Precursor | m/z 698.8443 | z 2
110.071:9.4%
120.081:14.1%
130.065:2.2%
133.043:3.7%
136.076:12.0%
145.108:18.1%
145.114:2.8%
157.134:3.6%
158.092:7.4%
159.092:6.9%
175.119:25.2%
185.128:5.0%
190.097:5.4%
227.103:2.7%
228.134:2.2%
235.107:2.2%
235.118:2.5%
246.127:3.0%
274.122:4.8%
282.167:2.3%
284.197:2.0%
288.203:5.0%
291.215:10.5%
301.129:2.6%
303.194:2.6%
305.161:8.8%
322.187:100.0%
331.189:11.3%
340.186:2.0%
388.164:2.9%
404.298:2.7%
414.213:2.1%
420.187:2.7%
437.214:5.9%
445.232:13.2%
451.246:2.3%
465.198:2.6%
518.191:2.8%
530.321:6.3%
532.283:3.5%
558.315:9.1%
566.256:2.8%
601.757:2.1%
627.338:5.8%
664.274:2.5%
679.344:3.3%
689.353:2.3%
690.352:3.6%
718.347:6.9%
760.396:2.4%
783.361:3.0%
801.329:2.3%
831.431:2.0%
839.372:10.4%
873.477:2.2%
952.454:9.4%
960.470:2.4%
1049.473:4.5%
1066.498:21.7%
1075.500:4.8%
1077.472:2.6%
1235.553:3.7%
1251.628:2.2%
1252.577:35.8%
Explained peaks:
175.119	y(1) +R
322.187	y(2) +F
437.214	y(3) +D
566.256	y(4) +E
679.344	y(5) +L
839.372	y(6) +C(cam)
420.187	y(6) 2+
952.454	y(7) +L
1066.498	y(8) +N
331.189	b(1) +(itraq4)-W
445.232	b(2) +N
558.315	b(3) +L
718.347	b(4) +C(cam)
831.431	b(5) +L
960.470	b(6) +E
1075.500	b(7) +D
158.092	y(1)-NH3
305.161	y(2)-NH3
1049.473	y(8)-NH3
303.194	a(1)
530.321	a(3)
690.352	a(4)
228.134	int. NL
246.127	int. LC(cam)-CO
274.122	int. LC(cam)
388.164	int. NLC(cam)
518.191	int. C(cam)LED
120.081	Imm-F
133.043	Imm-C(cam)
159.092	Imm-W
145.108	intact tag
Plausible peptides: {"(itraq4)-WNLC(cam)LEDFR": "99%"}
Modified residues: an iTRAQ 4-plex tag on the N-terminus and carbamidomethylation on C4
Molecular formula: C60[13C]3H93N16[15N]O17S
Explained intensity: 68%
Cleavages seen: 8 of 8
Neutral mass: 1395.674 Da

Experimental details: The biological source of the sample is Mus musculus. Conditions of this sample: material: sperm; itraq mix: Cmtm4 knockout and wild type. Enzyme used for proteolysis: trypsin. Acquired on Q Exactive.